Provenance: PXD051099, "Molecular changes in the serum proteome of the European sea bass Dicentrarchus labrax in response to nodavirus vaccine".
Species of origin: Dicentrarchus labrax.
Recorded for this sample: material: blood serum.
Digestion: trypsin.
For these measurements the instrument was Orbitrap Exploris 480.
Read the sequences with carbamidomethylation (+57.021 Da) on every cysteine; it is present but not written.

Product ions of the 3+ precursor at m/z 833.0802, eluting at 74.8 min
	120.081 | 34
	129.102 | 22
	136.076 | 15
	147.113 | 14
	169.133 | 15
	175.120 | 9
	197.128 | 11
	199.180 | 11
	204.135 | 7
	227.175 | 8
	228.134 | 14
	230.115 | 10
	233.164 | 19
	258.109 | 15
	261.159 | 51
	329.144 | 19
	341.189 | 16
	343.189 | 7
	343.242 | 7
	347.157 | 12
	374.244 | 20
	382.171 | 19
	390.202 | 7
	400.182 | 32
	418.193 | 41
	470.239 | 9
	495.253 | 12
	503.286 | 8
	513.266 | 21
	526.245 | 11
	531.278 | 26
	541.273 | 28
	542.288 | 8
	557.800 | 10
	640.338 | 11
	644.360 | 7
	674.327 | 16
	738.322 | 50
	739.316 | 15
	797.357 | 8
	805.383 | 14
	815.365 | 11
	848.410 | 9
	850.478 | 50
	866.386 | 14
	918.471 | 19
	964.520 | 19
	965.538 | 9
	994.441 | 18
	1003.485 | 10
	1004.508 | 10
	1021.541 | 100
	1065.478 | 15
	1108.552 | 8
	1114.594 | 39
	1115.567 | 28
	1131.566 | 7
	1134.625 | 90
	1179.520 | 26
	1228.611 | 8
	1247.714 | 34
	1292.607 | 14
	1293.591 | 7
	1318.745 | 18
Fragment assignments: y1 +K = 147.113, y6 = 805.383, y7 +L = 918.471, y9 +PV = 1114.594, y9 2+ = 557.800, y1-H2O = 129.102, immonium F = 120.081
Proposed sequence: M[+15.9949]TDDLKQISSFTPVLQECIQK (prob. 60%)
Observed mass: 2496.219 Da
Another precursor seems to contribute: FLILNAQQPDGM[+15.9949]FR [z=2] - y1 = 175.120, b2 = 261.159, b3 = 374.244, y4 = 526.245, y6 = 738.322, y7 = 866.386, y8 = 994.441, y9 = 1065.478, y10 = 1179.520, y11 = 1292.607